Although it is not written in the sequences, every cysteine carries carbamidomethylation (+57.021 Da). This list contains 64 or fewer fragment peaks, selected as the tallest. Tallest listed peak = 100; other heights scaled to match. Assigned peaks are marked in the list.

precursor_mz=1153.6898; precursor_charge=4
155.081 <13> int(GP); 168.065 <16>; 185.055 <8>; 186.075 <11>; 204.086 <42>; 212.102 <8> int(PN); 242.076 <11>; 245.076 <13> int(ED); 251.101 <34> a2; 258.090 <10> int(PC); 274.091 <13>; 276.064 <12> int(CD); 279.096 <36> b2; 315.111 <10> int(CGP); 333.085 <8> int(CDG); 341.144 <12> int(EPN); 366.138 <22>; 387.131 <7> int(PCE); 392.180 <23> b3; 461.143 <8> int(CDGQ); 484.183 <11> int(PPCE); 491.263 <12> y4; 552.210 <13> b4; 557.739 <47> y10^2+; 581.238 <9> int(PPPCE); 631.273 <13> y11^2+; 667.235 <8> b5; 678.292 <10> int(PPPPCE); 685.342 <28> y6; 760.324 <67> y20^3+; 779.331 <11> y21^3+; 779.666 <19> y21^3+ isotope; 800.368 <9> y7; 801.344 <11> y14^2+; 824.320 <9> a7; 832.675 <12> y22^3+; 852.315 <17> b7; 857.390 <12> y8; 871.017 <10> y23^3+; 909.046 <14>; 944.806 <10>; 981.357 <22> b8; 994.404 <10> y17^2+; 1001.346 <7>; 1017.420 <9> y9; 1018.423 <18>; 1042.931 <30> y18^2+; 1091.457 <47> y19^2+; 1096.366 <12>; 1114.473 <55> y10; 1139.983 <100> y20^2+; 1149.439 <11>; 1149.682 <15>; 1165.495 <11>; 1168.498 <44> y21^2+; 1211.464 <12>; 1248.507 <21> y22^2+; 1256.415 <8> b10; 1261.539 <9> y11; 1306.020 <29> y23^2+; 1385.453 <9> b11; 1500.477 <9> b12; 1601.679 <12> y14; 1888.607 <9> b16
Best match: DYLCDGQEDCEDGSDELDCGPPPPCEPNEFPCGN(+0.98)GHCALK
P(correct): 0.99
Modifications: deamidation on N34 | Calculated monoisotopic mass: 4610.7284 Da | Precursor mass error: +0.4 ppm | Matched intensity: 80% | Bonds covered: 25 of 39 | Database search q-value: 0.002 | Observed mass: 4610.730 Da

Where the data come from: Digest: trypsin. These are HCD spectra.